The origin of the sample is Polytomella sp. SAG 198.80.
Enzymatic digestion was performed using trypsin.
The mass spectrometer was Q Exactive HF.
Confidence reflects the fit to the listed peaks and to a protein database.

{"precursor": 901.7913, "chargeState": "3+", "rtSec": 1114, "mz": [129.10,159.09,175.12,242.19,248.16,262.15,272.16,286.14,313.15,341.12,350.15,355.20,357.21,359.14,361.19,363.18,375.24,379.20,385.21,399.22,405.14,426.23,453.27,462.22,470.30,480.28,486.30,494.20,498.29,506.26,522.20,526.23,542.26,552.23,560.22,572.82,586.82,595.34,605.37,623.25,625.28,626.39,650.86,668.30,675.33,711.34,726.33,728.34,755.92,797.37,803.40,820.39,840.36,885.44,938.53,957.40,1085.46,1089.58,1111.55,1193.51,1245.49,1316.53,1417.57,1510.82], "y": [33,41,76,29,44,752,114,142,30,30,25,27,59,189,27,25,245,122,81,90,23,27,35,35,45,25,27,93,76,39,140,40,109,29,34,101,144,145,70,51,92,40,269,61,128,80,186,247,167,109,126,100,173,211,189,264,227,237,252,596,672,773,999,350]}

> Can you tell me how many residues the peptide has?
Length: 25 residues.

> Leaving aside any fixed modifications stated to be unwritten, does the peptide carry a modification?
The answer is yes: trioxidation on C22.

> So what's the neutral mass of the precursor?
Evaluating 3 × (m/z − 1.00728) gives 2702.352 Da.

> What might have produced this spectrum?
VGEVLKPNTPHQPLPANAGQEC[+47.9847]LSR (strong, 90%)

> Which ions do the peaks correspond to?
y1 175.12, y2 262.15, y3 375.24, y4 526.23, y7 840.36, y11 1193.51, b3 286.14, b4 385.21, b5 498.29, b6 626.39, b9 938.53, b11(2+) 586.82, b12(2+) 650.86, b14 1510.82, b14(2+) 755.92, b21(2+) 1089.58, b5-H2O 480.28, a2 129.10, a4 357.21, a5 470.30, internal PNT 313.15, internal PHQ 363.18, internal GEVL 399.22

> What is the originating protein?
Succinate dehydrogenase [ubiquinone] flavoprotein subunit, mitochondrial (PPAR00522_LOCUS1263, A0A7S0UQ10, Polytomella parva), residues 447 to 471.

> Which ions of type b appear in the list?
b3, b4, b5, b6, b9, b11, b12, b14 and b21.

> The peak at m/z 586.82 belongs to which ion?
The signal at m/z 586.82 is annotated b11(2+): the first 11 residues (VGEVLKPNTPH), charge 2+.